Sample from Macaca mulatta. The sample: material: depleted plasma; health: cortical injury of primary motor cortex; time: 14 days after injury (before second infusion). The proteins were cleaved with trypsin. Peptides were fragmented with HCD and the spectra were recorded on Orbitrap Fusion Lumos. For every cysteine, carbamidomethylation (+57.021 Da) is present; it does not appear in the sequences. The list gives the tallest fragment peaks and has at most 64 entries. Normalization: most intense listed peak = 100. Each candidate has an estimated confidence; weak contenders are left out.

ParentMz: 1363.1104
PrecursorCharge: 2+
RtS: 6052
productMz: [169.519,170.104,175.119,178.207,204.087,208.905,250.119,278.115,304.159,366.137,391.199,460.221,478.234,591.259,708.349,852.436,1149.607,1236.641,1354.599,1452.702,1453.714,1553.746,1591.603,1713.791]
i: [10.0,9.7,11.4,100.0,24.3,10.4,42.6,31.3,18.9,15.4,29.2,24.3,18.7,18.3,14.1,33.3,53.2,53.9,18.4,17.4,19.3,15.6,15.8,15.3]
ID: NYLSMVGSCCTSESPTVCFLKER
Posterior probability: 99%
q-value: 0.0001 | From protein: Vitamin D-binding protein (GC, F6WR51) | Residues: 197-219 | Precursor neutral mass: 2724.206 Da
Matched peaks:
- y1, 175.119
- a2, 250.119
- b2, 278.115
- y2, 304.159
- b3, 391.199
- b4-H2O, 460.221
- b4, 478.234
- b5-H2O, 591.259
- b6, 708.349
- y6, 852.436
- y9, 1149.607
- y10, 1236.641
- precursor-NH3(2+), 1354.599
- y12, 1452.702
- y12 13C, 1453.714
- y13, 1553.746
- y14, 1713.791